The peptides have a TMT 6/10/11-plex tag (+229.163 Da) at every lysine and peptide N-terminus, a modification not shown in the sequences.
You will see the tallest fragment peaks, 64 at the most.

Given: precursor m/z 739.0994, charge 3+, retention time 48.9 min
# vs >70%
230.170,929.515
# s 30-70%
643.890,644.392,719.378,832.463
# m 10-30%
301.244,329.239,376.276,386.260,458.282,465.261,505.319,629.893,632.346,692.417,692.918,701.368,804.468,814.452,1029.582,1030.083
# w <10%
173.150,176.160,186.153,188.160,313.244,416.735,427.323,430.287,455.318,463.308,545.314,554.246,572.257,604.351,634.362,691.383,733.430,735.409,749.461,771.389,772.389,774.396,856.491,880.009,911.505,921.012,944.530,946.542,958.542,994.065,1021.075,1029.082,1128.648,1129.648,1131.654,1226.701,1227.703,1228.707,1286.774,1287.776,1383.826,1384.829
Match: VESSSLPKPPTEEK (confidence 0.99)
Calculated mass: 2214.2716 Da | Explained intensity: 76% | Backbone bonds with an ion: 13 of 13 | Taxon: Drosophila melanogaster
Fragment ions:
* 376.276 = y1
* 505.319 = y2
* 634.362 = y3
* 735.409 = y4
* 416.735 = y5^2
* 465.261 = y6^2
* 329.239 = b1
* 458.282 = b2
* 545.314 = b3
* 632.346 = b4
* 719.378 = b5
* 832.463 = b6
* 929.515 = b7
* 1286.774 = b8
* 643.890 = b8^2
* 1383.826 = b9
* 692.417 = b9^2
* 701.368 = b5-H2O
* 814.452 = b6-H2O
* 911.505 = b7-H2O
* 301.244 = a1
* 430.287 = a2
* 604.351 = a4
* 691.383 = a5
* 804.468 = a6
* 733.430 = precursor-NH3^3
* 427.323 = int(PK-CO)
* 455.318 = int(PK)
* 554.246 = int(PPTEE)
* 230.170 = whole tag
* 644.392 = b8^2+i
* 692.918 = b9^2+i
* 1287.776 = b8+i
* 1384.829 = b9+i

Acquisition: The sample was obtained from Drosophila melanogaster. Conditions of this sample: run type: fraction series; strain: w1118; material: thorax (skeletal muscle), male; mixed conditions: age 1 week and 8 weeks; fraction: 15. The peptides come from proteins digested with trypsin. How were the spectra acquired? On Orbitrap Fusion, using HCD.